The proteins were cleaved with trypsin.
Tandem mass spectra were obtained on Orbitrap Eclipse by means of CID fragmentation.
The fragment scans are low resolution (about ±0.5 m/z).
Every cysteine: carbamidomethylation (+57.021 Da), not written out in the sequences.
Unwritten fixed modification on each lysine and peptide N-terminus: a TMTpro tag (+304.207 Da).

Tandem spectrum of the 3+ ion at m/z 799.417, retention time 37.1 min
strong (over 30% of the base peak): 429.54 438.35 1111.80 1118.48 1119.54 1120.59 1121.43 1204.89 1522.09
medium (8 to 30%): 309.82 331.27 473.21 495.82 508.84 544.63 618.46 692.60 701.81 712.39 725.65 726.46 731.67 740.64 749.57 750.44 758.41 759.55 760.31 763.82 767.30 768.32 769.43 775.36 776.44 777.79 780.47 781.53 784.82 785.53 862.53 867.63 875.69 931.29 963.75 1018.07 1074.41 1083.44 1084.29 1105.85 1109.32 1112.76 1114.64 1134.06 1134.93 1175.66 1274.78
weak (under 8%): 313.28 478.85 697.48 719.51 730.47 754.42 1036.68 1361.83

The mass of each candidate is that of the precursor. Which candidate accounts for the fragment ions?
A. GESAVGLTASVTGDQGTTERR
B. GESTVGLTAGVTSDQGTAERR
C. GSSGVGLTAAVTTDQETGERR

Option C, GSSGVGLTAAVTTDQETGERR. The b and y ion matches total 5 for A, 5 for B and 17 for C.

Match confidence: 99%
Interpreted peaks: 309.82: y5++ | 313.28: y2-H2O | 331.27: y2 | 438.35: y7++ | 478.85: y13+++ | 618.46: y5 | 692.60: b5 | 730.47: y6-NH3 | 731.67: b6-H2O | 749.57: b6 | 768.32: y14++ | 862.53: b7 | 875.69: y7 | 931.29: y18++ | 963.75: b8 | 1018.07: y20++ | 1105.85: b10 | 1111.80: b20++ | 1204.89: b11 | 1274.78: y11-NH3 | 1522.09: b14